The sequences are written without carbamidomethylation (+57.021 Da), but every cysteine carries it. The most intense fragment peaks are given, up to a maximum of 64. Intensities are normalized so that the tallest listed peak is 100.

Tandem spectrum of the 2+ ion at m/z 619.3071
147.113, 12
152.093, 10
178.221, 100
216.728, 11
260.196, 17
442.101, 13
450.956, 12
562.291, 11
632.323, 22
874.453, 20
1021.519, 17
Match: TDFK(gg)EQDIK
Match probability: 99%
Formula: C53H84N14O20 | Theoretical neutral mass: 1236.5986 Da | Precursor mass error: +0.8 ppm | Matched intensity: 36% | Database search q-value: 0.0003 | Taxon: Homo sapiens | Measured neutral mass: 1236.600 Da
Peak assignments: 147.113 [y1]; 260.196 [y2]; 632.323 [y5]; 874.453 [y6]; 1021.519 [y7]

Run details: Derived from Homo sapiens. Sample details: strain: HEK293T; material: cells; genotype: mysterin RING finger mutant (H4014N) overexpression; extract: K-ε-GG ubiquitin remnant peptide enrichment. Digest: trypsin. Instrument and fragmentation method: Orbitrap Fusion Lumos, HCD.